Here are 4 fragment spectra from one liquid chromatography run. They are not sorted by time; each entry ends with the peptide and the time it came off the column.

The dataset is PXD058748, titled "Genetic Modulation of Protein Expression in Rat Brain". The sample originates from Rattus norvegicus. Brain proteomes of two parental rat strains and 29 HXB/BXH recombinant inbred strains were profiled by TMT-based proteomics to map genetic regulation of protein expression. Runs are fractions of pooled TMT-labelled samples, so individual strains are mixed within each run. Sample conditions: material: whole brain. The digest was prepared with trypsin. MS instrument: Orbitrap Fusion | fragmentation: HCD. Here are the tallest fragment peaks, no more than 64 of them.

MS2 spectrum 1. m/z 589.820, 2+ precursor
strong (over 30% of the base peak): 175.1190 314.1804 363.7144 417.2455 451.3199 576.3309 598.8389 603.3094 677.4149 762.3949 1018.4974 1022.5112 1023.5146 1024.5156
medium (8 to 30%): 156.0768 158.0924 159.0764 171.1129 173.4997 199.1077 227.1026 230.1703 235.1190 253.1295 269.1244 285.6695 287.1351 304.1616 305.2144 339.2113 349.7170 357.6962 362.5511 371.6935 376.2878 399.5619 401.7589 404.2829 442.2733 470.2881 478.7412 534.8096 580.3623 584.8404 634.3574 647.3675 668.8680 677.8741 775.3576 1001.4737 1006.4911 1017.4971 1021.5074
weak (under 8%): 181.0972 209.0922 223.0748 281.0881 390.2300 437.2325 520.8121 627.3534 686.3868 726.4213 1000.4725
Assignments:
| m/z | ion |
|---|---|
| 175.12 | y1 +R |
| 304.16 | y2 +E |
| 603.31 | y5 +VEA |
| 775.36 | y7 +GD |
| 404.28 | b1 +(tmtpro)-V |
| 576.33 | b3 +GD |
| 158.09 | y1-NH3 |
| 287.14 | y2-NH3 |
| 376.29 | a1 |
| 305.21 | whole tag |
Top hit: (tmtpro)-VGDVEAER, probable
Eluted at 25.0 min

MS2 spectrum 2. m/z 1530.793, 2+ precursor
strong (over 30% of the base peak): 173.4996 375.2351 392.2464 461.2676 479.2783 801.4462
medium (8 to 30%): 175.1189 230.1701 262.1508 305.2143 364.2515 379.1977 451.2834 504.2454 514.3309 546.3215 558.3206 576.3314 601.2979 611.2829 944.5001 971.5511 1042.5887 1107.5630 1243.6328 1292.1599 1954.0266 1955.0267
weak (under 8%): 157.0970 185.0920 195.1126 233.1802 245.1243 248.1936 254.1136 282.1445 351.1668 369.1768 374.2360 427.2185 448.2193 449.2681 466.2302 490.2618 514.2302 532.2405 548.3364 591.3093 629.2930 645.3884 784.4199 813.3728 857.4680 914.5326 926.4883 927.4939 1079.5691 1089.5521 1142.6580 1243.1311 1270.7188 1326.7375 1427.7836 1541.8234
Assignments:
| m/z | ion |
|---|---|
| 175.12 | y1 +R |
| 262.15 | y2 +S |
| 375.24 | y3 +L |
| 490.26 | y4 +D |
| 591.31 | y5 +T |
| 801.45 | y7 +PL |
| 914.53 | y8 +L |
| 971.55 | y9 +G |
| 1042.59 | y10 +A |
| 1326.74 | y14 |
| 1427.78 | y15 +T |
| 1541.82 | y16 +N |
| 1954.03 | y20 |
| 1243.13 | y25++ |
| 392.25 | b1 +(tmtpro)-S |
| 479.28 | b2 +S |
| 576.33 | b3 +P |
| 857.47 | b6 +PPS |
| 944.50 | b7 +S |
| 1107.56 | b8 +Y |
| 245.12 | y2-NH3 |
| 784.42 | y7-NH3 |
| 461.27 | b2-H2O |
| 558.32 | b3-H2O |
| 926.49 | b7-H2O |
| 1089.55 | b8-H2O |
| 364.25 | a1 |
| 451.28 | a2 |
| 548.34 | a3 |
| 1079.57 | a8 |
| 157.10 | internal-SP-CO |
| 185.09 | internal-SP |
| 195.11 | internal-PP |
| 282.14 | internal-SPP |
| 369.18 | internal-PPSS |
| 379.20 | internal-SPPP |
| 427.22 | internal-PLTD |
| 466.23 | internal-PPPSS |
| 532.24 | internal-PPSSY |
| 629.29 | internal-PPPSSY |
| 305.21 | whole tag |
| 1955.03 | y20 13C |
Top hit: (tmtpro)-SSPPPSSYPSVENTGGAVAGLPLTDLSR, secure
Eluted at 87.9 min

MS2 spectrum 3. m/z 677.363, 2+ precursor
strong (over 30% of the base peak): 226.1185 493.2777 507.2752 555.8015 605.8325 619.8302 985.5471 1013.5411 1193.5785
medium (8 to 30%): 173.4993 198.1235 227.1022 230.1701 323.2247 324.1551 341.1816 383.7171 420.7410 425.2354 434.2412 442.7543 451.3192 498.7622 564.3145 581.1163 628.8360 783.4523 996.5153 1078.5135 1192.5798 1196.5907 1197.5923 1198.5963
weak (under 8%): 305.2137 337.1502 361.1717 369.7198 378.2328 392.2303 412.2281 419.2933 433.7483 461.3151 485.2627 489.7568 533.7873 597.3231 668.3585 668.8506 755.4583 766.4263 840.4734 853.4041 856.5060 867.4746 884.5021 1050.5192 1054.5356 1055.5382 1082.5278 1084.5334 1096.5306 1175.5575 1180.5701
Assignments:
| m/z | ion |
|---|---|
| 341.18 | y3 +PQP |
| 461.32 | b1 +(tmtpro)-R |
| 783.45 | b4 +QGH |
| 392.23 | b4++ |
| 884.50 | b5 +T |
| 442.75 | b5++ |
| 1013.54 | b6 +E |
| 507.28 | b6++ |
| 555.80 | b7++ +P |
| 619.83 | b8++ +Q |
| 226.12 | y2-H2O |
| 227.10 | y2-NH3 |
| 324.16 | y3-NH3 |
| 766.43 | b4-NH3 |
| 383.72 | b4-NH3++ |
| 867.47 | b5-NH3 |
| 433.75 | b5-H2O++ |
| 434.24 | b5-NH3++ |
| 996.52 | b6-NH3 |
| 498.76 | b6-NH3++ |
| 755.46 | a4 |
| 856.51 | a5 |
| 985.55 | a6 |
| 668.36 | prec-H2O++ |
| 668.85 | prec-NH3++ |
| 305.21 | whole tag |
Top hit: (tmtpro)-RQGHTEPQP, probable
Eluted at 11.9 min

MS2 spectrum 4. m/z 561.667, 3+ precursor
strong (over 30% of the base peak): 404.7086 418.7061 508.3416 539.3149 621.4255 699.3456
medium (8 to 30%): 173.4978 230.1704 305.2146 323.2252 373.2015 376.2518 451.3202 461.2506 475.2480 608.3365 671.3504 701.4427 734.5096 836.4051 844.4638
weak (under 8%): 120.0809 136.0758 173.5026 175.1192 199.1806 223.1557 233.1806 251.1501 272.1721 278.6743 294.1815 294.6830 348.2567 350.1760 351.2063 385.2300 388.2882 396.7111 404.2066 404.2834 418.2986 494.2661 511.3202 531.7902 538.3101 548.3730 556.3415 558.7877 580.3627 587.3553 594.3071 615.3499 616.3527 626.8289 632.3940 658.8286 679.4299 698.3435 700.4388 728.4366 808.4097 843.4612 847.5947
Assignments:
| m/z | ion |
|---|---|
| 451.32 | y1 +K(tmtpro) |
| 508.34 | y2 +G |
| 621.43 | y3 +L |
| 734.51 | y4 +L |
| 847.59 | y5 +I |
| 376.25 | b1 +(tmtpro)-A |
| 539.31 | b2 +Y |
| 699.35 | b3 +C(cam) |
| 836.41 | b4 +H |
| 418.71 | b4++ |
| 475.25 | b5++ +I |
| 531.79 | b6++ +L |
| 348.26 | a1 |
| 511.32 | a2 |
| 671.35 | a3 |
| 808.41 | a4 |
| 223.16 | internal-HI-CO |
| 251.15 | internal-HI |
| 136.08 | imm. Y |
| 305.21 | whole tag |
Top hit: (tmtpro)-AYC(cam)HILLGK(tmtpro), secure
Eluted at 61.7 min